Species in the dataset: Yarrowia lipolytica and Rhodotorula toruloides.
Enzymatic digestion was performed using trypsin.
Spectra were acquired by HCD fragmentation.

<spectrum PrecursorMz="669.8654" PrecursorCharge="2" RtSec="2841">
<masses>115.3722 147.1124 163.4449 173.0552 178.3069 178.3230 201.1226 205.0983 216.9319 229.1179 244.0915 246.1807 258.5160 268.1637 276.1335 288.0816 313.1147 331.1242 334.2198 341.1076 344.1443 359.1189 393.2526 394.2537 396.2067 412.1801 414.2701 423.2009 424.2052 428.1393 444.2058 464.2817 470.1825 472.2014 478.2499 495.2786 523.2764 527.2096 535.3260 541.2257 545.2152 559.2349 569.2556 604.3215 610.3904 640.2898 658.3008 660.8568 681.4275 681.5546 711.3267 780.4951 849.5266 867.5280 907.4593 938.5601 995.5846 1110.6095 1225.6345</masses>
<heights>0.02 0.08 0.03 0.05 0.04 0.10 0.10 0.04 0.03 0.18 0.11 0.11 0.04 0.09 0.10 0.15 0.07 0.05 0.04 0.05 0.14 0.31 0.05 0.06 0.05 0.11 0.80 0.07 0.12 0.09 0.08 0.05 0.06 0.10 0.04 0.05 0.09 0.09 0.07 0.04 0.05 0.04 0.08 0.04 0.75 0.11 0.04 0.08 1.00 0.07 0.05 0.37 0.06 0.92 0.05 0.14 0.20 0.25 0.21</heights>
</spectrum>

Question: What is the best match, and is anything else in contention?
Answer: {"IDDGASVAPVPAVK": "99%"}

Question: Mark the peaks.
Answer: 147.1124: y1, 173.0552: internal DG, 201.1226: a2, 229.1179: b2, 244.0915: internal DGA, 246.1807: y2, 268.1637: internal VAP, 288.0816: internal DDG, 331.1242: internal DGAS, 344.1443: b3, 359.1189: internal DDGA, 414.2701: y4, 444.2058: a5, 464.2817: internal PVPAV, 472.2014: b5, 541.2257: b6-H2O, 559.2349: b6, 604.3215: y13-H2O 2+, 610.3904: y6, 640.2898: b7-H2O, 658.3008: b7, 660.8568: precursor-H2O 2+, 681.4275: y7, 711.3267: b8-H2O, 780.4951: y8, 867.5280: y9, 938.5601: y10, 995.5846: y11, 1110.6095: y12, 1225.6345: y13

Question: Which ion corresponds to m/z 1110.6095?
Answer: m/z 1110.6095 is y12: the last 12 residues (DGASVAPVPAVK), charge 1+.

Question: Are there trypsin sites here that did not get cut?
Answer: No.